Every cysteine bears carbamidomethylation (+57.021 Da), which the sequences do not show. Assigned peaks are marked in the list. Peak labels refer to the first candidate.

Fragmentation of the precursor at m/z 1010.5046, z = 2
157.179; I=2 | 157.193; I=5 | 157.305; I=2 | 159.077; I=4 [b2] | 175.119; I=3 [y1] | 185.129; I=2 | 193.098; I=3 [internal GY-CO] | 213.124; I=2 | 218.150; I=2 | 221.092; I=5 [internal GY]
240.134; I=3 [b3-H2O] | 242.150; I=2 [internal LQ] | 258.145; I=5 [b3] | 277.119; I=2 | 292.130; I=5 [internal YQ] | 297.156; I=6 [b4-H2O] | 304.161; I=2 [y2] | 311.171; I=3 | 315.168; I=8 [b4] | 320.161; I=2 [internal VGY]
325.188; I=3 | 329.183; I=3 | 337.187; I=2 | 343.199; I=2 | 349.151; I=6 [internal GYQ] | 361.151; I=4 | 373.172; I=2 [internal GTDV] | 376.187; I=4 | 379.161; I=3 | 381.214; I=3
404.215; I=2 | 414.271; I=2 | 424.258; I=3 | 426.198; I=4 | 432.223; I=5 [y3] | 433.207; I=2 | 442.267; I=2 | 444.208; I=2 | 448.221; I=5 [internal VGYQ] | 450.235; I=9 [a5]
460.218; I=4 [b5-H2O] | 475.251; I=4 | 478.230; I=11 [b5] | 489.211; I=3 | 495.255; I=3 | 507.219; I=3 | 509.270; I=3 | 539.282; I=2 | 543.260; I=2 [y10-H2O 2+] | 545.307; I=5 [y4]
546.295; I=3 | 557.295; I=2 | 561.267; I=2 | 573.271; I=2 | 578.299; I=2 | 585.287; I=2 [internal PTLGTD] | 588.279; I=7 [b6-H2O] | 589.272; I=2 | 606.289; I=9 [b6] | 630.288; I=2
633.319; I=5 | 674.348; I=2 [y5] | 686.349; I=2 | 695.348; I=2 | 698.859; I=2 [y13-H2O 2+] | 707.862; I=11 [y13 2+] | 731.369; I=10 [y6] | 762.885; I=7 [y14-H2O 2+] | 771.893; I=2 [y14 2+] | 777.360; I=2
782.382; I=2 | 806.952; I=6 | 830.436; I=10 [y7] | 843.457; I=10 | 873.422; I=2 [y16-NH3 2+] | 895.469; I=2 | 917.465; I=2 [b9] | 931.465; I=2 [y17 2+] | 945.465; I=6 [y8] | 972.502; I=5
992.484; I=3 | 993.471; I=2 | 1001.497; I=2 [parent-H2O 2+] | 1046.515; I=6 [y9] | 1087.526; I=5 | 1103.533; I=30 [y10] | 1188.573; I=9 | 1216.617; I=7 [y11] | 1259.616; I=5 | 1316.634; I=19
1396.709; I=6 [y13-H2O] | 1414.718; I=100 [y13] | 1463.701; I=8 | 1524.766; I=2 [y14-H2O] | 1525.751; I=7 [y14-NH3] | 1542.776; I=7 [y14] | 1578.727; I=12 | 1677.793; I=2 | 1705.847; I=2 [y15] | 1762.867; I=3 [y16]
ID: SAVGYQPTLGTDVGELQER, probability 99%
Intensity explained: 64% | Cleavages seen: 16 of 18 | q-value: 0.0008 | Cleavage: one end was not made by the enzyme

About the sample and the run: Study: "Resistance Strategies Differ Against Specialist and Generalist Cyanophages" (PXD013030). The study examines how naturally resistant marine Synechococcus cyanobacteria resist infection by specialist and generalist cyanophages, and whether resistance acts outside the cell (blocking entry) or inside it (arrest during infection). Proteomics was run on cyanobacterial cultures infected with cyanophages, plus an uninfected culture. Experimental condition: organism: Synechococcus; treatment: cyanophage infection. The digestion used trypsin. Spectra from Q Exactive, fragmentation method HCD.